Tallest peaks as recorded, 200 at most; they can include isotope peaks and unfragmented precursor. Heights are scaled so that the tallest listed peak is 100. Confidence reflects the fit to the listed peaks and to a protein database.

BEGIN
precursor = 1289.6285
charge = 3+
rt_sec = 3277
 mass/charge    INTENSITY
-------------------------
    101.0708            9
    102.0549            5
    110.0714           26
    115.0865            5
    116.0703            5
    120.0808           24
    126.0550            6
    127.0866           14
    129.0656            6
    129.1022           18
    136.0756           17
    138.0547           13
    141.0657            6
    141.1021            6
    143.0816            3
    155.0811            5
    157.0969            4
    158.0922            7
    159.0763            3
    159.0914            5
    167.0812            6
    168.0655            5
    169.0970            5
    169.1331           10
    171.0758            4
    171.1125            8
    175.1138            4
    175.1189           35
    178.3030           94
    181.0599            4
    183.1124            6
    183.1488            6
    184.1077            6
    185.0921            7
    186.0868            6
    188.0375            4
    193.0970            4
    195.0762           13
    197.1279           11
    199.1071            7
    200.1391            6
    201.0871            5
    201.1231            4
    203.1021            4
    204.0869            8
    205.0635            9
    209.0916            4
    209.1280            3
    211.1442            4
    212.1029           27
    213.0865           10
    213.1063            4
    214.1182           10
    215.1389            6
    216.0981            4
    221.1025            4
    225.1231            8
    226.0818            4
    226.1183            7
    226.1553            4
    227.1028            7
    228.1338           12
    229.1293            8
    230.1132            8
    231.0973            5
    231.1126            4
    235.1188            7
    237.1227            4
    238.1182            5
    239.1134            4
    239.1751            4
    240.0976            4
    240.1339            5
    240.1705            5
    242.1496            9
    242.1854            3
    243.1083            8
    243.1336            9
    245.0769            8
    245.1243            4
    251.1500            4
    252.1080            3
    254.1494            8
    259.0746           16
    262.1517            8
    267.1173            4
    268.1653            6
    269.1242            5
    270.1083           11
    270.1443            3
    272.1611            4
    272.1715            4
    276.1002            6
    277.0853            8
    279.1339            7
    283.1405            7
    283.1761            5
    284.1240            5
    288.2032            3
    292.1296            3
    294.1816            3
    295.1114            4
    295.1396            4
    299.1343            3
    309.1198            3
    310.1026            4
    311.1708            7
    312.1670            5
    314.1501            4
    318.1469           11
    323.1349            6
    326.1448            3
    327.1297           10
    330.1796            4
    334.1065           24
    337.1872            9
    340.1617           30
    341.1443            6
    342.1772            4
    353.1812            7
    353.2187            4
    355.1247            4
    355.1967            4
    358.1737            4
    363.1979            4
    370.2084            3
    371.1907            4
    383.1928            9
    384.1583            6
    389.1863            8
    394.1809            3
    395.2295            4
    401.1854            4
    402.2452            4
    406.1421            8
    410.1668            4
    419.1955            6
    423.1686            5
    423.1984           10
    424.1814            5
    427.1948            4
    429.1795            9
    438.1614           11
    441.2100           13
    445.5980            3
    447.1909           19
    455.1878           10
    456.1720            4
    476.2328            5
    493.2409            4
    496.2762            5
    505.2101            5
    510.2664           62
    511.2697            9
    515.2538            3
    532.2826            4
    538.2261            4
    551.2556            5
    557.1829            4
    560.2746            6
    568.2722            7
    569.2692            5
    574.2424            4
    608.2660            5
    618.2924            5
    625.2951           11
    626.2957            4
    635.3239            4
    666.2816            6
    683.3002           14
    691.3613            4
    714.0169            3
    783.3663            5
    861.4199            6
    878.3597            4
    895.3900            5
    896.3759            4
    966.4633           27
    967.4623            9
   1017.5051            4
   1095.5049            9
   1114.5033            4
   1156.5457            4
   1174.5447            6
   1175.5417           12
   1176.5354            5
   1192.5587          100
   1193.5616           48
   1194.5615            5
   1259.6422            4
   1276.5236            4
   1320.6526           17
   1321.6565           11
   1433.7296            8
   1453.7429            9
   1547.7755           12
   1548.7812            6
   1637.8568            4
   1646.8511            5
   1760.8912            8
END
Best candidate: LGM[+15.9949]ELQM[+15.9949]FVPNQTQNTELNVNLKPEGGNIDFTSR
Posterior probability: 90%
Modified residues: oxidation on M3 and oxidation on M7; Molecular formula: C165H264N46O57S2; Monoisotopic mass: 3865.8615 Da; Mass error: +0.6 ppm; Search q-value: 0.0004
Ion assignments:
* 1192.5587 = y11
* 510.2664 = y4
* 1193.5616 = y11 isotope
* 175.1189 = y1
* 340.1617 = internal-PNQ
* 966.4633 = y9
* 334.1065 = internal-GM[+15.9949]E
* 120.0808 = F immonium
* 447.1909 = b4
* 1320.6526 = y12
* 441.2100 = internal-PNQT
* 1175.5417 = y11-NH3
* 1547.7755 = y14
* 625.2951 = y5
* 318.1469 = b3
* 1321.6565 = y12 isotope
* 455.1878 = internal-PEGGN
* 429.1795 = b4-H2O
* 967.4623 = y9 isotope
* 337.1872 = internal-KPE-H2O
* 383.1928 = b4-CH4SO
* 511.2697 = y4 isotope
* 1095.5049 = y10
* 101.0708 = Q immonium
* 171.1125 = b2
* 1433.7296 = y13
* 254.1494 = b3-CH4SO
* 1760.8912 = y16
* 389.1863 = internal-LQM[+15.9949]
* 262.1517 = y2
* 568.2722 = internal-PEGGNI
* 311.1708 = internal-VPN
* 158.0922 = y1-NH3
* 353.1812 = internal-ELQ-H2O
* 341.1443 = internal-PEGG
* 1174.5447 = y11-H2O
* 419.1955 = a4
* 560.2746 = b5
* 1548.7812 = y14 isotope
* 569.2692 = internal-PNQTQ
* 1646.8511 = y15
* 496.2762 = b5-CH4SO
* 423.1686 = internal-QM[+15.9949]F
* 608.2660 = y5-NH3
* 284.1240 = internal-PEG
* 102.0549 = E immonium
* 1176.5354 = y11-NH3 isotope
* 1194.5615 = y11 2nd isotope
* 363.1979 = y3
* 245.1243 = y2-NH3
* 342.1772 = internal-GGNI
* 1017.5051 = b9-CH4SO
* 532.2826 = a5
* 371.1907 = internal-ELQ
* 626.2957 = y5 isotope
* 493.2409 = y4-NH3
* 355.1967 = internal-KPE
* 358.1737 = internal-QTQ
* 394.1809 = internal-M[+15.9949]FV

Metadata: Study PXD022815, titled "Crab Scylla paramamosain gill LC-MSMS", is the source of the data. The sample was sourced from Scylla paramamosain. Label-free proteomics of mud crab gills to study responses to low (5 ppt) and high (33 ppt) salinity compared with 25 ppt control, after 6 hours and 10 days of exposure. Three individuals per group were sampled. Protease for the digest: trypsin. These are HCD spectra acquired on Orbitrap Fusion Lumos.